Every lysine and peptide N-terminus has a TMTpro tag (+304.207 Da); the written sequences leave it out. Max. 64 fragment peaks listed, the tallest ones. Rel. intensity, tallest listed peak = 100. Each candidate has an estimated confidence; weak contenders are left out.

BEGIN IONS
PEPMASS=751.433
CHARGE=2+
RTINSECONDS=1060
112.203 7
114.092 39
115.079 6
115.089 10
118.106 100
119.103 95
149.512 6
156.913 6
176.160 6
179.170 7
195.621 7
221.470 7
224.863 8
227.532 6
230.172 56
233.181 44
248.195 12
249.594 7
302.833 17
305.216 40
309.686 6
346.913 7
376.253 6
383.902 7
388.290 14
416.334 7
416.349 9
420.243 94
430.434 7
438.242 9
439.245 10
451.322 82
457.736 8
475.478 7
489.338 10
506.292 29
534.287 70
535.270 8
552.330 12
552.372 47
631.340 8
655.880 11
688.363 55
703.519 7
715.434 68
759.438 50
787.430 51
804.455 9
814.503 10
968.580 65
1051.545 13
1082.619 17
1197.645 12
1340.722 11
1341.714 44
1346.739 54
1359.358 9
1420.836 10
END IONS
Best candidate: DNPGVYTK, probability 99%
Modifications: only the fixed ones
Formula: C55[13C]14H110N12[15N]4O20
Backbone bonds with an ion: 7 of 7
Stretches of unproven order: none
Identified fragments:
420.24 → b1
451.32 → y1
534.29 → b2
715.43 → y3
968.58 → y6
688.36 → b4
787.43 → b5
759.44 → a5
552.37 → y2
305.22 → cleaved tag
506.29 → a2
1082.62 → y7
1051.55 → b7
814.50 → y4
631.34 → b3

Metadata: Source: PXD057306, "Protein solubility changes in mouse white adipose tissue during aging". Derived from Mus musculus. Experimental condition: run type: fraction series; material: white adipose tissue; fraction: basic pH reverse phase fraction 26. The proteins underwent trypsin digestion. Instrument: Q Exactive HF, HCD.